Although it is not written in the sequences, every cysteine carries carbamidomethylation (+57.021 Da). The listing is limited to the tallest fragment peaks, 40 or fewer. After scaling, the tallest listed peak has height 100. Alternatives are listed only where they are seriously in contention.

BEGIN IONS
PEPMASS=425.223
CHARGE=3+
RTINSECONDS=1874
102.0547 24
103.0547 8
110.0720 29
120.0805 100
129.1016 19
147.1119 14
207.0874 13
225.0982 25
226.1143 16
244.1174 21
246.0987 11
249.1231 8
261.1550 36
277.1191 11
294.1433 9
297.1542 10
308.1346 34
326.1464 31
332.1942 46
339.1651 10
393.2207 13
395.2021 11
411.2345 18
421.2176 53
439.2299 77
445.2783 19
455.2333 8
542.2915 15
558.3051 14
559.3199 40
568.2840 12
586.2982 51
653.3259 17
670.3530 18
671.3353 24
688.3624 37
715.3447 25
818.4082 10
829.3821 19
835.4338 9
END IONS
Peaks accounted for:
ion	m/z
y1	147.1119
y2	261.1550
y3	332.1942
y4	445.2783
y5	559.3199
y6	688.3624
y7	835.4338
b2	225.0982
b3	326.1464
b4	439.2299
b5	586.2982
b6	715.3447
b7	829.3821
y1-H2O	129.1016
y5-NH3	542.2915
y6-H2O	670.3530
y6-NH3	671.3353
y7-NH3	818.4082
b2-H2O	207.0874
b3-H2O	308.1346
b4-H2O	421.2176
b5-H2O	568.2840
a4	411.2345
a5	558.3051
FE-CO internal	249.1231
FE internal	277.1191
immonium E	102.0547
immonium H	110.0720
immonium F	120.0805
Proposed peptide: HSTIFENLANK, probability 99%
Modifications: none | Elemental formula: C56H88N16O18 | Backbone bonds with an ion: 9 of 10 | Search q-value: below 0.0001 | Source protein: Serotransferrin (TF, P02787) | Location: 226-236 | Taxon: Homo sapiens | Precursor neutral mass: 1272.647 Da | Order taken from the database: H1-S2

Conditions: Organisms in this study: Homo sapiens and Trypanosoma cruzi cruzi. The sample was digested using trypsin. Which instrument? TripleTOF 6600.